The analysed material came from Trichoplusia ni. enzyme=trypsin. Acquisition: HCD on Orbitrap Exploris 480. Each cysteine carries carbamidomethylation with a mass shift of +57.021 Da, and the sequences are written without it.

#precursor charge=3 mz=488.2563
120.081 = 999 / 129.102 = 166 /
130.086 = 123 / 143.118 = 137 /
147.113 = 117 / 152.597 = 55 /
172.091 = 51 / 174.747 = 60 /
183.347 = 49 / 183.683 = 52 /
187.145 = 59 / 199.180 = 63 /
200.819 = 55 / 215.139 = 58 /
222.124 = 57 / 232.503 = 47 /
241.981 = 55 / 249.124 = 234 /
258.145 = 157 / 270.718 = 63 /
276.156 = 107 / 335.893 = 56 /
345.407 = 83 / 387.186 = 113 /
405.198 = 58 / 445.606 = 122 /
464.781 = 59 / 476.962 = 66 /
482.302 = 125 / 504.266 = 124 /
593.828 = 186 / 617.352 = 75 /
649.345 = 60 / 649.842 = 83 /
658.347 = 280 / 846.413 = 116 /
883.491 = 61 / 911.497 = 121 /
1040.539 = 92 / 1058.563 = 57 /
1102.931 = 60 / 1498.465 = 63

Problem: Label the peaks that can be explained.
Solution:
* 147.113 = y1 +K
* 276.156 = y2 +E
* 405.198 = y3 +E
* 504.266 = y4 +V
* 617.352 = y5 +I
* 593.828 = y10++
* 658.347 = y11++ +E
* 846.413 = b7
* 1058.563 = b9 +IV
* 129.102 = y1-H2O
* 130.086 = y1-NH3
* 258.145 = y2-H2O
* 387.186 = y3-H2O
* 649.345 = y11-H2O++
* 249.124 = a2
* 120.081 = immonium F
* 649.842 = y11-H2O++ M+1

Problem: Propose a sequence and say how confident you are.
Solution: FENRLGEIVEEK (0.99)

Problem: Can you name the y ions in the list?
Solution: y1, y2, y3, y4, y5, y10 and y11.

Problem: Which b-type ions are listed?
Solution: b7 and b9.